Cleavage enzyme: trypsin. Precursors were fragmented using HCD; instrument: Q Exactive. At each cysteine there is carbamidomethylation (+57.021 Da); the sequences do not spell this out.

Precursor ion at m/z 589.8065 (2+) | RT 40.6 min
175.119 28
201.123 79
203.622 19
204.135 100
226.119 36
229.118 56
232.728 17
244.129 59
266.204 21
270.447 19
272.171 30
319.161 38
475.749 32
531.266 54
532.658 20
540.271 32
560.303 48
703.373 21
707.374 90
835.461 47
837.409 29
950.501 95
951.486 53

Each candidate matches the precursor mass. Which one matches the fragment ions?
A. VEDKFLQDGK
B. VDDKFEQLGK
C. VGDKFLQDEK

Candidate A. Series b and y, matched ions: 9 for A, 2 for B and 1 for C.

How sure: 99%
Assigned peaks: {"204.135": "y2", "950.501": "y8", "707.374": "y6", "201.123": "a2", "244.129": "int(DK)", "229.118": "b2", "531.266": "y9-H2O^2+", "560.303": "y5", "835.461": "y7", "319.161": "y3", "540.271": "y9^2+", "475.749": "y8^2+"}